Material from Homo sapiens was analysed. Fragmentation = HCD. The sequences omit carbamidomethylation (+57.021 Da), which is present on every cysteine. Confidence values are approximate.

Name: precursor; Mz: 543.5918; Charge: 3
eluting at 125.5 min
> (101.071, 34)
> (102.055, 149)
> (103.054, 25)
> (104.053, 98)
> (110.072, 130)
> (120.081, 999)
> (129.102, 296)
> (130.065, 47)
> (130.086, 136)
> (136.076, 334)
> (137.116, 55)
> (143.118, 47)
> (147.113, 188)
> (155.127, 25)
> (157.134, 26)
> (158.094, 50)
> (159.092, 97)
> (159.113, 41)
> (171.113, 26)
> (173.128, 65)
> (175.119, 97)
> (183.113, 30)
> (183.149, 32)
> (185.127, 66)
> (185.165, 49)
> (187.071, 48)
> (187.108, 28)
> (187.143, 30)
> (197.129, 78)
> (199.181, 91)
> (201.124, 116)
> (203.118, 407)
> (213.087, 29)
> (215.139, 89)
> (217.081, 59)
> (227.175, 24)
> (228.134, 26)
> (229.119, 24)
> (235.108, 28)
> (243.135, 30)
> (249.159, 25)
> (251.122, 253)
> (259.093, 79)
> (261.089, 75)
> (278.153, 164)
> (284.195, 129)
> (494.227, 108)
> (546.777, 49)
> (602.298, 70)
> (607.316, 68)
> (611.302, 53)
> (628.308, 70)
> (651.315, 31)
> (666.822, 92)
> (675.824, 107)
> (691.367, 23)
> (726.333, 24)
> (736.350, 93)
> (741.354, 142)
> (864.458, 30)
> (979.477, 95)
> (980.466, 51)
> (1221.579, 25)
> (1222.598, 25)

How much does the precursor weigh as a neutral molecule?
The expression (m/z − 1.00728) × 3 evaluates to 1627.754 Da.

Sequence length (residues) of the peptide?
The peptide has 13 residues.

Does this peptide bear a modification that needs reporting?
Modifications to report: none.

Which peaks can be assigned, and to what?
147.113 y1 | 278.153 y2 | 494.227 y4 | 607.316 y5 | 736.350 y6 | 864.458 y7 | 979.477 y8 | 546.777 y9^2 | 1221.579 y10 | 611.302 y10^2 | 675.824 y11^2 | 741.354 y12^2 | 129.102 y1-H2O | 130.086 y1-NH3 | 602.298 y10-H2O^2 | 666.822 y11-H2O^2 | 251.122 a2 | 173.128 internal IS-CO | 183.113 internal IS-H2O | 201.124 internal IS | 215.139 internal EI-CO | 217.081 internal SE | 229.119 internal ID | 243.135 internal EI | 259.093 internal EE | 261.089 internal ME | 102.055 imm. E | 104.053 imm. M | 120.081 imm. F

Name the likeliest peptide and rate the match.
{"FMEEIDKEISEMK": "very strong"}

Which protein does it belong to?
Actin-related protein 2/3 complex subunit 4 (ARPC4, P59998), residues 138 to 150.